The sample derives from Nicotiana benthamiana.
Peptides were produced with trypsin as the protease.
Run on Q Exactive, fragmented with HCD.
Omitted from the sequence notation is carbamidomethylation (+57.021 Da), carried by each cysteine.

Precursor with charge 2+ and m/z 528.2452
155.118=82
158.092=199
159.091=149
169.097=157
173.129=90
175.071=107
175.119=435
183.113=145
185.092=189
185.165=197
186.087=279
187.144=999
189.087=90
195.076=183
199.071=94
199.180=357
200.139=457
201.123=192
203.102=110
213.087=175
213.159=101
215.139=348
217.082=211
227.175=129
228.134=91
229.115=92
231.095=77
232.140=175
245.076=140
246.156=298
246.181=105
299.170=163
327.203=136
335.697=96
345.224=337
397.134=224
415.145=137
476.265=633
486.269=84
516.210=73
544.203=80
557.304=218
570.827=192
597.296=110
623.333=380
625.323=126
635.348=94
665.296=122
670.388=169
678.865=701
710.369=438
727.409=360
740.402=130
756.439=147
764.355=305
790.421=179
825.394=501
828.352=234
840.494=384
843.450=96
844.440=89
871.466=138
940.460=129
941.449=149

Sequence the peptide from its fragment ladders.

With a charge of 2+, the precursor at m/z 528.2452 amounts to 1054.476 Da as a neutral molecule.

y series, C-terminal end first, starting from the mass of water plus a proton (19.018):
y1 175.119: +156.101 = R
y2 246.156: +71.037 = A
y3 345.224: +99.068 = V
y4 476.265: +131.041 = M
y5 623.333: +147.068 = F
y6 710.369: +87.036 = S
y7 825.394: +115.025 = D
The gap from the last y ion to the whole peptide (MH+) is 230.09, which corresponds to a gap that could be E + T, or M + V

These singly charged ions give only part of the sequence: [230.09]DSFMVAR.

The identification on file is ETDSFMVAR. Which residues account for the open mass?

230.09: ET, 230.090 by calculation
The whole peptide comes to 1054.475 Da, against 1054.476 measured.

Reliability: 99%
Annotation: 175.12 (y1), 246.16 (y2), 345.22 (y3), 476.27 (y4), 623.33 (y5), 710.37 (y6), 825.39 (y7), 231.10 (b2), 158.09 (y1-NH3), 213.09 (b2-H2O), 415.15 (b4-H2O), 203.10 (a2)